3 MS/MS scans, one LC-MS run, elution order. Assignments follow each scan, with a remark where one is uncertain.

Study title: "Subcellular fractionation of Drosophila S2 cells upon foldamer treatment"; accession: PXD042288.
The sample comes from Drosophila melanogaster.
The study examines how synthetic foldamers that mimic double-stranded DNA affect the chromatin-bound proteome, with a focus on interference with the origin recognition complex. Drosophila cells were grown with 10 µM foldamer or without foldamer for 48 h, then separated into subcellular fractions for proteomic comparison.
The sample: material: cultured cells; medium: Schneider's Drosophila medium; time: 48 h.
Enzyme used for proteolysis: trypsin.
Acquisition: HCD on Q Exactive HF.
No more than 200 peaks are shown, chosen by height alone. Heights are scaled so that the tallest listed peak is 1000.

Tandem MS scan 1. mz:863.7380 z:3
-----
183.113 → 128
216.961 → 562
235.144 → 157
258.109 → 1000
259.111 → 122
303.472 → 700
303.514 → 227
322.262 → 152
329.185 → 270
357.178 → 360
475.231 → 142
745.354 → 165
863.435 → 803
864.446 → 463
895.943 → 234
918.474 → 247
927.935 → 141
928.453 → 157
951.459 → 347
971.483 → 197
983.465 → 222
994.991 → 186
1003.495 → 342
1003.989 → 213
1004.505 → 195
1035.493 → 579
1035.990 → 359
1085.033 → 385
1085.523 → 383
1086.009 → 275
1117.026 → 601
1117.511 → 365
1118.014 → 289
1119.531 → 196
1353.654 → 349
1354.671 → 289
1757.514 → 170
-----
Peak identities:
mz,ion
1119.531,y10
927.935,y16(2+)
1035.493,y18(2+)
1117.026,y19(2+)
258.109,b3
357.178,b4
918.474,y9-64
895.943,y16-64(2+)
983.465,y17-17(2+)
1003.495,y18-64(2+)
329.185,a4
259.111,b3 M+1
1003.989,y18-64(2+) M+1
1035.990,y18(2+) M+1
Shortlist:
1. AGEVYSQGNWHQLHTAM[+15.9949]AGM[+15.9949]LQK (prob. 60%)

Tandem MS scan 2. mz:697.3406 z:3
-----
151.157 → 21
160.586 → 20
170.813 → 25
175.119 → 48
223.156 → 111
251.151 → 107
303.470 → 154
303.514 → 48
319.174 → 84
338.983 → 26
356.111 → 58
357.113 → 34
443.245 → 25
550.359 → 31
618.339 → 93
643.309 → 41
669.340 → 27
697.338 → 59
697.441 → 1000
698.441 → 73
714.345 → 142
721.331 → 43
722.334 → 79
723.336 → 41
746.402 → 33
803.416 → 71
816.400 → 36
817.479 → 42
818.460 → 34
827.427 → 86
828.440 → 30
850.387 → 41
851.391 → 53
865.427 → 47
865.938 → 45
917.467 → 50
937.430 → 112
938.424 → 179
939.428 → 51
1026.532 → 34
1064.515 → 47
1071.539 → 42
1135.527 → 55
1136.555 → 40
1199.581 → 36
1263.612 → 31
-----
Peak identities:
mz,ion
175.119,y1
319.174,y3
618.339,y5
746.402,y6
803.416,y7
917.467,y8
1064.515,y9
1135.527,y10
1263.612,y11
643.309,b6
714.345,b7
827.427,b8
1026.532,b10
1071.539,y10-64
937.430,y17-17(2+)
Shortlist:
1. KAEAENAIQAM[+15.9949]NGQWIGSR (prob. 99%)

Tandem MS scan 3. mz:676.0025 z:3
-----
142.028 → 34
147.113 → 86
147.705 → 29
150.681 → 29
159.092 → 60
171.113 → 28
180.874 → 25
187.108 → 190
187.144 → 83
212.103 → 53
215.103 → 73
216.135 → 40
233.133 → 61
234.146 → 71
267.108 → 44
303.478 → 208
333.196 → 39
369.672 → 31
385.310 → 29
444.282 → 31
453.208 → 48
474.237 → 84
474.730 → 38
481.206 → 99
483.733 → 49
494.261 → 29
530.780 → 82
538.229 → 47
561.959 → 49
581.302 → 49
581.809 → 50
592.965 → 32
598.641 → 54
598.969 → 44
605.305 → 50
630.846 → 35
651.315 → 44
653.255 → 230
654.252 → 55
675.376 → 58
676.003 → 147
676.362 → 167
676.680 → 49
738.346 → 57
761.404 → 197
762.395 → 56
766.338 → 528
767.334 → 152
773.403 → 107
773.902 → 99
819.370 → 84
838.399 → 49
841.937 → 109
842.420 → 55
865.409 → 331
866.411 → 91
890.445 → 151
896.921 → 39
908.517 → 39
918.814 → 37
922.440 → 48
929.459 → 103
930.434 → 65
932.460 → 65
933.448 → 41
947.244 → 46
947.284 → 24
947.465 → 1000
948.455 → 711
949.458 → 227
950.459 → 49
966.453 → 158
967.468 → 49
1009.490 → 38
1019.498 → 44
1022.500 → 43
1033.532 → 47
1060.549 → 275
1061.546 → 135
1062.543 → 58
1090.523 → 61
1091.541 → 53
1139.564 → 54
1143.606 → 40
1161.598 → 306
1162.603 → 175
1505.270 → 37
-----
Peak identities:
mz,ion
147.113,y1
234.146,y2
444.282,y4
761.404,y6
890.445,y7
947.465,y8
474.237,y8(2+)
1060.549,y9
530.780,y9(2+)
1161.598,y10
581.302,y10(2+)
773.403,y14(2+)
841.937,y15(2+)
215.103,b2
481.206,b4
538.229,b5
653.255,b6
766.338,b7
865.409,b8
966.453,b9
483.733,b9(2+)
216.135,y2-18
929.459,y8-18
930.434,y8-17
474.730,b9-18(2+)
187.108,a2
453.208,a4
738.346,a7
676.003,precursor(3+)
171.113,internal-IG
267.108,internal-EH
581.809,y10(2+) M+1
773.902,y14(2+) M+1
866.411,b8 M+1
1061.546,y9 M+1
1062.543,y9 M+2
1162.603,y10 M+1
Shortlist:
1. DVEHGDIVTIGEC[+58.0055]RPLSK (prob. 90%)